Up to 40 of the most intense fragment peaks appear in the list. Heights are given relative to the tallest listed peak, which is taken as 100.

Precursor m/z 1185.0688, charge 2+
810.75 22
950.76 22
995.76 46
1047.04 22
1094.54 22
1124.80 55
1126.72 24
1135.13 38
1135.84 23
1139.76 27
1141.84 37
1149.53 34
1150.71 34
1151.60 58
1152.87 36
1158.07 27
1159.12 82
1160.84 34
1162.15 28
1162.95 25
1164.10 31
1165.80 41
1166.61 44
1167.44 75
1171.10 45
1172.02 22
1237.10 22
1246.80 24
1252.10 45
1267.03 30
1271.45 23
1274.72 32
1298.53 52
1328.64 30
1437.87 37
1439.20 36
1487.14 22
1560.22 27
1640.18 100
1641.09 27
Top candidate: IMDSIAVSDGEAGGAGGASTYQALK
Conf.: 90%
Modified residues: none
Formula: C99H161N27O38S
Calculated monoisotopic mass: 2368.1217 Da
Share of listed intensity explained: 21%
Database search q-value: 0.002
Organism: Selaginella moellendorffii
Precursor neutral mass: 2368.123 Da
Ion assignments:
810.75 22 y7
950.76 22 none
995.76 46 y10
1047.04 22 none
1094.54 22 none
1124.80 55 none
1126.72 24 none
1135.13 38 none
1135.84 23 none
1139.76 27 none
1141.84 37 none
1149.53 34 none
1150.71 34 none
1151.60 58 none
1152.87 36 none
1158.07 27 none
1159.12 82 none
1160.84 34 none
1162.15 28 none
1162.95 25 none
1164.10 31 none
1165.80 41 none
1166.61 44 none
1167.44 75 none
1171.10 45 none
1172.02 22 none
1237.10 22 none
1246.80 24 b13
1252.10 45 y14
1267.03 30 none
1271.45 23 none
1274.72 32 none
1298.53 52 none
1328.64 30 none
1437.87 37 y16
1439.20 36 none
1487.14 22 none
1560.22 27 none
1640.18 100 y18
1641.09 27 y18 isotope

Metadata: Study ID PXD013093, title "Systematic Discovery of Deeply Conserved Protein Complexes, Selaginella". Origin (species): Selaginella moellendorffii. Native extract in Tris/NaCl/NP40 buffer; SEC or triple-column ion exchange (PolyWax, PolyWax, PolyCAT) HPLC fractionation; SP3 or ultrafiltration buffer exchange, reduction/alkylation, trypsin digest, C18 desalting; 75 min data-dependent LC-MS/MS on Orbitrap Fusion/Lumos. Conditions of this sample: run type: fraction series; material: green tissue; extract: native protein extract, size exclusion chromatography; fraction: SEC fraction 20. Cleavage enzyme: trypsin. Spectra from Orbitrap Fusion Lumos. Fragments were measured at unit resolution, so match them within 0.5 m/z.